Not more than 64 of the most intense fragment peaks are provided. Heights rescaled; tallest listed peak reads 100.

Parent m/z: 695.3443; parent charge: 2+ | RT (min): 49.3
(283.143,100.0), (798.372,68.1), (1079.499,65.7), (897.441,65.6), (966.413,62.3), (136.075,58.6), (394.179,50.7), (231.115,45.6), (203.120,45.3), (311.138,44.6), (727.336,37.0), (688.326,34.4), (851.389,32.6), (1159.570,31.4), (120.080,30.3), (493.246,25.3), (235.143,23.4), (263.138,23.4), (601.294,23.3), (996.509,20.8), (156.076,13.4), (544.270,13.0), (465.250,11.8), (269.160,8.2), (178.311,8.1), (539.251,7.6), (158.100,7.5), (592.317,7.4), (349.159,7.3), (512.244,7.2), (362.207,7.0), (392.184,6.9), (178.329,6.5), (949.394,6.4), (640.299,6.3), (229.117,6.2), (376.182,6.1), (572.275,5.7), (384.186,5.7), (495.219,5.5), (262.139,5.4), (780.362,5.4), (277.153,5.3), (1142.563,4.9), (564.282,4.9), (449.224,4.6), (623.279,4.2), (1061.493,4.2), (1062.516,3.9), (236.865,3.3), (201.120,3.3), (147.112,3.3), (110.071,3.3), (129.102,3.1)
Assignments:
  110.071 imm(H)
  136.075 imm(Y)
  156.076 y1
  203.120 a2
  229.117 internal DL
  231.115 b2
  235.143 internal VY-CO
  263.138 internal VY
  269.160 y2
  362.207 internal VYV
  384.186 y3
  394.179 b3
  449.224 y8^2
  465.250 a4
  493.246 b4
  495.219 y4-NH3
  512.244 y4
  592.317 b5
  623.279 y5-NH3
  640.299 y5
  727.336 y6
  780.362 y7-H2O
  798.372 y7
  897.441 y8
  996.509 y9
  1159.570 y10
Putative peptide: MVYVVASQQDLH (confidence 99%)
Modifications: none
Calculated mass: 1388.6758 Da
Precursor mass error: -1.3 ppm
Intensity explained: 54%
Cleavages seen: 10 of 11
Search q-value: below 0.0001
Peptide ends: one end was not made by the enzyme

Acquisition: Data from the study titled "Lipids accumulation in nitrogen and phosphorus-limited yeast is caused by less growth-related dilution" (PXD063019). The study's record names Yarrowia lipolytica and Rhodotorula toruloides. Experimental condition: strain: IFO0880; material: cells; method: label-free data-dependent acquisition, Orbitrap Fusion Lumos. Cleaved with trypsin. Fragmentation mode: HCD.